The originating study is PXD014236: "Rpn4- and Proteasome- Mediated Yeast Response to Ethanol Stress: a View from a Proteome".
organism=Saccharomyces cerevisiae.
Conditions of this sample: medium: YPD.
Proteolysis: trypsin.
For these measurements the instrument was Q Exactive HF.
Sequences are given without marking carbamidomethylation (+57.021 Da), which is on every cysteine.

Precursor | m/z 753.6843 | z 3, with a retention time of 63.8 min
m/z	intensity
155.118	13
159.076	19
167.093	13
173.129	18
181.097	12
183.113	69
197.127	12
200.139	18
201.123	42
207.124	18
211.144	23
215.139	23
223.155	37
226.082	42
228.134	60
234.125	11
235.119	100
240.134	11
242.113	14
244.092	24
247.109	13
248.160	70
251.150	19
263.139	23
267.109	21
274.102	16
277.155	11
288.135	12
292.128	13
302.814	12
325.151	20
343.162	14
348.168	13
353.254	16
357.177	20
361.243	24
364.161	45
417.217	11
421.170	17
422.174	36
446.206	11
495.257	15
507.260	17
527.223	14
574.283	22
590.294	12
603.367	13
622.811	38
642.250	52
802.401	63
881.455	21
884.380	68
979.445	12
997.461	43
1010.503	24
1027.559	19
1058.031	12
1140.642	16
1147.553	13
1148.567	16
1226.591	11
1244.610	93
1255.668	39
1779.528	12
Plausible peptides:
1. LNENDNDSIPHEYDLELTK	99%
PTMs: none
Precursor error: -1.2 ppm
Cleavages seen: 9 of 18
Protein match: Transcription initiation factor IIF subunit beta (TFG2, P41896)
Organism: Saccharomyces cerevisiae
Neutral mass: 2258.031 Da
Specificity: one end was not made by the enzyme
Fragment ions: 1244.61 y10+ | 248.16 y2+ | 228.13 b2+ | 642.25 int PHEYD | 364.16 int PHE | 622.81 y10++ | 361.24 y3+ | 1010.50 y8+ | 574.28 y9++ | 881.46 y7+ | 357.18 b3+ | 200.14 a2+ | 527.22 int PHEY | 603.37 y5+ | 1147.55 y9+ | 1226.59 y10-H2O+